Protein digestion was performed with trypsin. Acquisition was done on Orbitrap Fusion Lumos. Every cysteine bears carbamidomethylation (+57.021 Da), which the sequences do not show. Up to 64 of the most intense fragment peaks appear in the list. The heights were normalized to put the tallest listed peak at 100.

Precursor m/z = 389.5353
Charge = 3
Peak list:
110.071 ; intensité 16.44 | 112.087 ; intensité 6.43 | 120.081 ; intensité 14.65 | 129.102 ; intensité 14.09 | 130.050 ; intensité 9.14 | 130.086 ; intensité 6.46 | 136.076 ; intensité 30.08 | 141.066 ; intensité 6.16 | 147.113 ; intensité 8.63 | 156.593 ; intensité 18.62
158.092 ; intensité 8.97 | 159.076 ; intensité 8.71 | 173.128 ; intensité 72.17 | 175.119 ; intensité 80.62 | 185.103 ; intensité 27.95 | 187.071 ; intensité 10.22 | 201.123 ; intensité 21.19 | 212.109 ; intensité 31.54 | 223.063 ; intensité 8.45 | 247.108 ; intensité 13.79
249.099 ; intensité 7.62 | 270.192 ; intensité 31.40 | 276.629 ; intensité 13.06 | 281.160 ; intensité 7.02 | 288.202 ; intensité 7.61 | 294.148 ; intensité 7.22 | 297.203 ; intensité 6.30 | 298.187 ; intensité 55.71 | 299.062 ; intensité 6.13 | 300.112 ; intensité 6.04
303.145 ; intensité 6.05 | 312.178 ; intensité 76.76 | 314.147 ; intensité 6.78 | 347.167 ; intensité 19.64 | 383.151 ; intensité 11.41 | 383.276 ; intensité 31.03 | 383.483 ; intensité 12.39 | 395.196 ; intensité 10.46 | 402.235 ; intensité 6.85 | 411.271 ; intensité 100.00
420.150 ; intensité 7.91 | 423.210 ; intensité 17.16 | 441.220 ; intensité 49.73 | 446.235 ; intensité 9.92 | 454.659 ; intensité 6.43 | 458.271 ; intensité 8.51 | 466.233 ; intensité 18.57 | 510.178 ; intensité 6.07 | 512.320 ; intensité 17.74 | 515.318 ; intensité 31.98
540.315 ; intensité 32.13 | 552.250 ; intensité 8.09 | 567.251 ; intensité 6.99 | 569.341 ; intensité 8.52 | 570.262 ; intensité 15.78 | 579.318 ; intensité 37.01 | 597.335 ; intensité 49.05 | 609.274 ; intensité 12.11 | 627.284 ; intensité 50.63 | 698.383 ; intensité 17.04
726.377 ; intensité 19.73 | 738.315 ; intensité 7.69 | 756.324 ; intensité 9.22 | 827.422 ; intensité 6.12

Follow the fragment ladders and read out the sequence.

In neutral form, the 3+ precursor at m/z 389.5353 has a mass of 1165.584 Da.

Reading the y ions from the C-terminus, with water plus a proton (19.018) as the start:
y1 175.119: +156.101 = R
y2 312.178: +137.059 = H
y3 441.220: +129.042 = E
y4 570.262: +129.042 = E
y5 627.284: +57.022 = G
y6 756.324: +129.040 = E
Mass difference, last y ion to MH+: 410.27 = an unassigned stretch

b ladder from the N-terminus, baseline proton = 1.007:
b(n) 185.103: +184.096 = a gap that fits P + S (order open)
b(n) 298.187: +113.084 = L/I
b(n) 411.271: +113.084 = L/I
b(n) 540.315: +129.044 = E
b(n) 597.335: +57.020 = G
b(n) 726.377: +129.042 = E
Remaining mass between the last b ion and MH+ - H2O: 422.20 = an unassigned stretch

Result: <184.096>LLEGEEHR, incomplete where a mass is shown. L is written for L/I.

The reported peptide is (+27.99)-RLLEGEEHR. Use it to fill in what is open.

(+27.99)-R weighs 184.096, for the gap of 184.096.
Its calculated mass is 1165.584 Da, and the precursor gives 1165.584.

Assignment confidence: probable
Matched peaks: 110.071 -> Imm-H, 112.087 -> Imm-R-NH3, 156.593 -> y2^2, 158.092 -> y1-NH3, 159.076 -> int(EG-CO), 175.119 -> y1, 185.103 -> b1, 187.071 -> int(EG), 212.109 -> y3-H2O^2, 270.192 -> a2, 276.629 -> y4-H2O^2, 281.160 -> b2-NH3, 298.187 -> b2, 312.178 -> y2, 314.147 -> y5^2, 383.276 -> a3, 411.271 -> b3, 423.210 -> y3-H2O, 441.220 -> y3, 512.320 -> a4, 540.315 -> b4, 552.250 -> y4-H2O, 569.341 -> a5, 570.262 -> y4, 597.335 -> b5, 609.274 -> y5-H2O, 627.284 -> y5, 698.383 -> a6, 726.377 -> b6, 738.315 -> y6-H2O, 756.324 -> y6